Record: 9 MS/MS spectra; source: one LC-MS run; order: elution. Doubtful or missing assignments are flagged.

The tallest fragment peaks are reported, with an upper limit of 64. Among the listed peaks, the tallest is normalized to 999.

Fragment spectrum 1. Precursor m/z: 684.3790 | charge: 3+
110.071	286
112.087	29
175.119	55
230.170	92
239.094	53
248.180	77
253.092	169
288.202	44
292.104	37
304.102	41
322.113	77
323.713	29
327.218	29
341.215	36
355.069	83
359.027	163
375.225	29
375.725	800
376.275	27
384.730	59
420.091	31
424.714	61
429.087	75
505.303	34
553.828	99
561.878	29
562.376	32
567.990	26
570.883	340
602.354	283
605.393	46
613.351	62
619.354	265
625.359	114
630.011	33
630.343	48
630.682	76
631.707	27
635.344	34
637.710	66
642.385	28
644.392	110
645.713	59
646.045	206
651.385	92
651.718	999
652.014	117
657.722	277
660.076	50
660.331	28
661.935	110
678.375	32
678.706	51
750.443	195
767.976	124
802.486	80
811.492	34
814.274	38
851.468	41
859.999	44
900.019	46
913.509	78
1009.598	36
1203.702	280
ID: [TMT6plex]-TRPPS[Phospho]PPPPEK[TMT6plex]GPR, high
Monoisotopic mass: 2050.1131 Da | Explained intensity: 43% | Protein: Cyclin-dependent kinase 13 (cdk13, E7F092)
Annotated peaks: 651.718 -> precursor-H3PO4+++, 375.725 -> b5-H3PO4++, 602.354 -> y9++, 1203.702 -> y9, 750.443 -> b5-H3PO4, 553.828 -> y8++, 230.170 -> tag ion, 424.714 -> b5++, 175.119 -> y1, 678.706 -> precursor-NH3+++, 341.215 -> b4++, 1009.598 -> y7, 505.303 -> y7++, 678.375 -> precursor-H2O+++, 112.087 -> immonium R-NH3

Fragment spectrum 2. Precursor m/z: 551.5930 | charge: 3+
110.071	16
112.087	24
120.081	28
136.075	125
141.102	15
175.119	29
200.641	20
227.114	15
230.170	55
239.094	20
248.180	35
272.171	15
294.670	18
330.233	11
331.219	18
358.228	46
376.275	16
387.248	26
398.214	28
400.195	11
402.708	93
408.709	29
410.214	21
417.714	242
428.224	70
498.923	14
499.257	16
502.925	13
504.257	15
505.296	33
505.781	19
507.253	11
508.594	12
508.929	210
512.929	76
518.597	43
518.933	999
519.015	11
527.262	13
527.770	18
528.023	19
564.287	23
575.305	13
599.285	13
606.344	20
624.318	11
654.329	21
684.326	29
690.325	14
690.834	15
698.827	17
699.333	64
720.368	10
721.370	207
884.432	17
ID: [TMT6plex]-QFTDYSRPSS[Phospho]R, low; alternatively [TMT6plex]-QFTDYSRPS[Phospho]SR, low
These differ only in where the modification sits.
Protein: Leucine-rich repeat flightless-interacting protein 2 (lrrfip2, A0A8M2BGT5)
Annotated peaks, assuming the first: 518.933 -> precursor-H3PO4+++, 417.714 -> y7-H3PO4++, 721.370 -> b4, 136.075 -> immonium Y, 428.224 -> y4-H3PO4, 230.170 -> tag ion, 358.228 -> b1, 505.296 -> b2, 175.119 -> y1, 120.081 -> immonium F, 112.087 -> immonium R-NH3, 564.287 -> b7++, 606.344 -> b3, 884.432 -> b5, 690.834 -> b10-H3PO4++, 504.257 -> int(YSRP), 599.285 -> y10-H3PO4++, 330.233 -> a1

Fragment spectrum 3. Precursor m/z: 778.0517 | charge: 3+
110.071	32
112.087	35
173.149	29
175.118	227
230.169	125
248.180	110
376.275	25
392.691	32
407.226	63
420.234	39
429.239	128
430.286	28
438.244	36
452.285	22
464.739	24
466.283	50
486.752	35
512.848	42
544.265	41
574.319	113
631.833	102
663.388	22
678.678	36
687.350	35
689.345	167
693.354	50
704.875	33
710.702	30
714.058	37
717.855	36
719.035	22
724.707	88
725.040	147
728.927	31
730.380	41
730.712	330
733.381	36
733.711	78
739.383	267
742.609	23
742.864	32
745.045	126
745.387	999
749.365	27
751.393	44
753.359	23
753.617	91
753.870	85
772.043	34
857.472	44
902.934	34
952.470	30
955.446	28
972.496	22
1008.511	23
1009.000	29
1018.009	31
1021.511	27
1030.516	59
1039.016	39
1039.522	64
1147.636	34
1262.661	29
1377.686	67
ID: [TMT6plex]-TK[TMT6plex]NETDDDGWTT[Phospho]VRR, low; alternatively [TMT6plex]-TK[TMT6plex]NETDDDGWT[Phospho]TVRR, very low
These differ only in where the modification sits.
Annotated peaks, assuming the first: 745.387 -> precursor-H3PO4+++, 175.118 -> y1, 689.345 -> b8++, 429.239 -> y7-H3PO4++, 230.169 -> tag ion, 574.319 -> b6++, 631.833 -> b7++, 1377.686 -> b8, 1030.516 -> b14-H3PO4++, 466.283 -> b4++, 857.472 -> y7-H3PO4, 544.265 -> y9-H3PO4++, 717.855 -> b9++, 486.752 -> y8-H3PO4++, 112.087 -> immonium R-NH3, 1147.636 -> b6, 772.043 -> precursor-H2O+++, 902.934 -> b12-H3PO4++, 952.470 -> b13-H3PO4++, 1262.661 -> b7, 955.446 -> y7, 430.286 -> y3, 972.496 -> y8-H3PO4

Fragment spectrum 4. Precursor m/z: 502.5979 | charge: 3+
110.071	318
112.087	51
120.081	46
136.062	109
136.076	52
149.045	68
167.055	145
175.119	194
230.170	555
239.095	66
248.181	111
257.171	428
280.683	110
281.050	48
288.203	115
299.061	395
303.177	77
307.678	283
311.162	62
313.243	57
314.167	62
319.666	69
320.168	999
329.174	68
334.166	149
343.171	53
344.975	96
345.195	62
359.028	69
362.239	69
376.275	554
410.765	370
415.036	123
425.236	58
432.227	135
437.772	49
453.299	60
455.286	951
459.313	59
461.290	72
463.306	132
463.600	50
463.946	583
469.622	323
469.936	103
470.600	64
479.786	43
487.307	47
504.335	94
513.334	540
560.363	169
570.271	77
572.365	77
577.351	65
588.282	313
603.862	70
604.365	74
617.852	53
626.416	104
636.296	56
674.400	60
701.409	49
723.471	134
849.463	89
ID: [TMT6plex]-SDSS[Phospho]PPIHK[TMT6plex], moderate; alternatively [TMT6plex]-SDS[Phospho]SPPIHK[TMT6plex], very low
These differ only in where the modification sits.
Protein: Monocarboxylate transporter 5 isoform X1 (slc16a4, A0AC58G7W7)
Annotated peaks, assuming the first: 230.170 -> tag ion, 376.275 -> y1, 513.334 -> y2, 257.171 -> y2++, 410.765 -> y5++, 110.071 -> immonium H, 588.282 -> b4-H3PO4, 432.227 -> b2, 723.471 -> y4, 626.416 -> y3, 469.936 -> precursor-H3PO4+++, 362.239 -> y4++

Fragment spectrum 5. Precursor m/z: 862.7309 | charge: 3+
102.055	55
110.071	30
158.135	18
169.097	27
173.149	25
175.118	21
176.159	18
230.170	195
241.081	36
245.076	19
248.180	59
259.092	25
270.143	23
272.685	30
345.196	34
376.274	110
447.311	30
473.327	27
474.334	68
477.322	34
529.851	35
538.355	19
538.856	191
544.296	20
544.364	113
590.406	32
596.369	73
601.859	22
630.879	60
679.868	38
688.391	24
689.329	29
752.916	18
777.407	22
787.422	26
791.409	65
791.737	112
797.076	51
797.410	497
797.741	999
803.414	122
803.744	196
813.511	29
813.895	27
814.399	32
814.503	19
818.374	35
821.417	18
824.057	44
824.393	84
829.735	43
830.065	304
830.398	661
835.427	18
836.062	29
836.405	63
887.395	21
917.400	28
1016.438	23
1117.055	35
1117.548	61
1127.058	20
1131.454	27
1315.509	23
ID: [TMT6plex]-NSQEES[Phospho]EDS[Phospho]DEK[TMT6plex]LTK[TMT6plex], moderate; alternatively [TMT6plex]-NS[Phospho]QEESEDS[Phospho]DEK[TMT6plex]LTK[TMT6plex], very low
These differ only in where the modification sits.
Protein: Nuclear casein kinase and cyclin-dependent kinase substrate 1 (nucks1a, Q66I37)
Annotated peaks, assuming the first: 830.398 -> precursor-H3PO4+++ isotope, 830.065 -> precursor-H3PO4+++, 230.170 -> tag ion, 538.856 -> y5++, 376.274 -> y1, 596.369 -> y6++, 474.334 -> y4++, 836.405 -> y10-H3PO4++, 630.879 -> y7-H3PO4++, 102.055 -> immonium E, 679.868 -> y7++, 529.851 -> y5-H2O++, 477.322 -> y2, 590.406 -> y3, 688.391 -> y8-H3PO4++, 752.916 -> y9-H3PO4++

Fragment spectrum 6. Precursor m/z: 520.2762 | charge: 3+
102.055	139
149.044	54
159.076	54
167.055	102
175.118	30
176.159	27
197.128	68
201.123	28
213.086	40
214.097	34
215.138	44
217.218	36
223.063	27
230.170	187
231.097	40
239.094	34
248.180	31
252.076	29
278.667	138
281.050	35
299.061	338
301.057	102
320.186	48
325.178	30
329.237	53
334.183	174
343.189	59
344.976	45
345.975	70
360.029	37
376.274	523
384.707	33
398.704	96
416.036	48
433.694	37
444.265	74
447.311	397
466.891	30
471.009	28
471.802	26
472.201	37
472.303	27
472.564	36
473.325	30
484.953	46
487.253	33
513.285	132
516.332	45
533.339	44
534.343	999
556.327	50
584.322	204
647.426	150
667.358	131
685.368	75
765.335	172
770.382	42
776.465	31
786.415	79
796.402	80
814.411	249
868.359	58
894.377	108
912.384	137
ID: [TMT6plex]-VDS[Phospho]ATEISAK[TMT6plex], very high
Monoisotopic mass: 1557.8057 Da | Explained intensity: 60% | Protein: Prothymosin alpha-B (ptmab, A5PLC8)
Annotated peaks: 534.343 -> y3, 376.274 -> y1, 447.311 -> y2, 814.411 -> b6-H3PO4, 584.322 -> b4-H3PO4, 230.170 -> tag ion, 765.335 -> b5-H2O, 647.426 -> y4, 102.055 -> immonium E, 912.384 -> b6, 513.285 -> b3-H3PO4, 894.377 -> b6-H2O, 685.368 -> b5-H3PO4, 444.265 -> b2, 159.076 -> int(SA), 329.237 -> b1, 516.332 -> y3-H2O, 213.086 -> int(TE-H2O), 231.097 -> int(TE), 776.465 -> y5, 201.123 -> int(IS)

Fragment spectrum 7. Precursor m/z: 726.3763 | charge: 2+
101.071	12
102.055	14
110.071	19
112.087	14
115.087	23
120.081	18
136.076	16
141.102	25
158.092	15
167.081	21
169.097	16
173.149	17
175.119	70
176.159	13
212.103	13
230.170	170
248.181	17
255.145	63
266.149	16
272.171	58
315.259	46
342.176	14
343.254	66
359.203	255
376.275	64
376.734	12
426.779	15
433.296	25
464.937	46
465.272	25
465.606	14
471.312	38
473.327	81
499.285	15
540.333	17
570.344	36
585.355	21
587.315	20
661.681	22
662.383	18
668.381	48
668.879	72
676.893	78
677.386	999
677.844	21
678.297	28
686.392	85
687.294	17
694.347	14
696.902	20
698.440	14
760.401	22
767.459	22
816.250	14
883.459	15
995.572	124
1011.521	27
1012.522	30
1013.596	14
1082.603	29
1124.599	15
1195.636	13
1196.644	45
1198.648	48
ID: [TMT6plex]-IQNLS[Phospho]LDSPR, very high
Monoisotopic mass: 1450.7384 Da | Explained intensity: 64% | Protein: 182 kDa tankyrase-1-binding protein (tnks1bp1, G1EIL6)
Annotated peaks: 677.386 -> precursor-H3PO4++, 359.203 -> y3, 230.170 -> tag ion, 995.572 -> b7-H3PO4, 175.119 -> y1, 343.254 -> b1, 255.145 -> y2-NH3, 272.171 -> y2, 315.259 -> a1, 471.312 -> b2, 1012.522 -> y9-H3PO4 isotope, 1082.603 -> b8-H3PO4, 1011.521 -> y9-H3PO4, 767.459 -> b5-H3PO4, 585.355 -> b3, 587.315 -> y5, 883.459 -> y8-H3PO4, 158.092 -> y1-NH3, 112.087 -> immonium R-NH3, 342.176 -> y3-NH3, 698.440 -> b4, 101.071 -> immonium Q

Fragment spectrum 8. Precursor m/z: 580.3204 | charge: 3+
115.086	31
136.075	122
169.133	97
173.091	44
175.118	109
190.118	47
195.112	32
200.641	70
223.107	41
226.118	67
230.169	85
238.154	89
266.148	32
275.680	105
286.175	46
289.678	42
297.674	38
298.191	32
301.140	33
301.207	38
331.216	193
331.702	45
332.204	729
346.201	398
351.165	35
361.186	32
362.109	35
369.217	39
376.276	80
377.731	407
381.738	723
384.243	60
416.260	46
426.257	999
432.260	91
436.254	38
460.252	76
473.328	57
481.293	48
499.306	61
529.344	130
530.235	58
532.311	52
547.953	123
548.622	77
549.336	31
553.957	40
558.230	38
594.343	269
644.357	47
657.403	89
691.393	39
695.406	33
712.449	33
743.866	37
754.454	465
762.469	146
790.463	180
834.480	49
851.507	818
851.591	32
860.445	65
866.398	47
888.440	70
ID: [TMT6plex]-TPPS[Phospho]PVPPQLLQR, very high
Monoisotopic mass: 1737.9382 Da | Explained intensity: 51% | Protein: Polyisoprenoid diphosphate/phosphate phosphohydrolase PLPP6 (plpp6, Q5TZ07)
Annotated peaks: 426.257 -> y7++, 851.507 -> y7, 754.454 -> y6, 377.731 -> y6++, 594.343 -> b4-H3PO4, 331.216 -> b1, 790.463 -> b6-H3PO4, 529.344 -> y4, 175.118 -> y1, 657.403 -> y5, 230.169 -> tag ion, 888.440 -> b6, 226.118 -> int(PQ), 860.445 -> a6, 834.480 -> y7-NH3, 416.260 -> y3, 691.393 -> b5-H3PO4, 369.217 -> y6-NH3++, 436.254 -> int(PPQL), 558.230 -> int(PPS[Phospho]PV), 362.109 -> int(PPS[Phospho]), 195.112 -> int(PP), 549.336 -> int(PPQLL)

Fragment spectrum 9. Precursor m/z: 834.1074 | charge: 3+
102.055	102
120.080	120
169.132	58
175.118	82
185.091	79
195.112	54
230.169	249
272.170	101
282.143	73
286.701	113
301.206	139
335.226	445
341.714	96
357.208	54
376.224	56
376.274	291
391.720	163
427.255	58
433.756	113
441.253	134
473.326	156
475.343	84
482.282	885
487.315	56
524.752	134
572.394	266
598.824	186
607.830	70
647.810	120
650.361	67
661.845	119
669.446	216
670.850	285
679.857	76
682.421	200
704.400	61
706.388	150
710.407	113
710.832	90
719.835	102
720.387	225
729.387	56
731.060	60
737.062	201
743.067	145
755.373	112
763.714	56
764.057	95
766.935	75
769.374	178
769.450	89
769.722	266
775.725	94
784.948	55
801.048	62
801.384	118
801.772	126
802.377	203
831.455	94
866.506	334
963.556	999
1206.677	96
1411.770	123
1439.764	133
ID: [TMT6plex]-TRPES[Phospho]VSLDSGVPPSPSIIPR, very high
Monoisotopic mass: 2499.2937 Da | Explained intensity: 55% | Protein: Dedicator of cytokinesis protein 2 isoform X1 (dock2, A0AC58H981)
Annotated peaks: 963.556 -> y9, 482.282 -> y9++, 866.506 -> y8, 670.850 -> b11-H3PO4++, 230.169 -> tag ion, 720.387 -> b12-H3PO4++, 682.421 -> y6, 598.824 -> b9-H3PO4++, 769.374 -> b12++, 391.720 -> b5-H3PO4++, 441.253 -> b6-H3PO4++, 524.752 -> b7-H2O++, 1439.764 -> b12-H3PO4, 647.810 -> b9++, 433.756 -> y8++, 102.055 -> immonium E, 719.835 -> b11++, 272.170 -> y2, 341.714 -> y6++, 1206.677 -> y12, 710.832 -> b11-H2O++, 769.450 -> y7, 175.118 -> y1, 185.091 -> int(PS), 282.143 -> int(PPS), 487.315 -> b2, 376.224 -> y7-H2O++, 357.208 -> b4++, 195.112 -> int(PP)

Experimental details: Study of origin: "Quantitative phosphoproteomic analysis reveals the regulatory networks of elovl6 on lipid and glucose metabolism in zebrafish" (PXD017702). The sample originates from Danio rerio. The study asks how loss of the fatty acid elongase elovl6 rewires lipid and glucose metabolism in zebrafish liver. Livers of wild-type and elovl6 knockout fish (three fish pooled per sample, three samples per genotype) were analysed by transcriptomics, TMT proteomics and TMT phosphoproteomics. These runs are high-pH fractions of one TMT-labelled, phosphopeptide-enriched pool holding both genotypes. Recorded for this sample: material: liver; extract: IMAC phosphopeptide enrichment; tmt mix: wild type and elovl6 knockout livers. The peptides result from digestion with trypsin. The instrument in this experiment was Q Exactive Plus; ions were fragmented by HCD.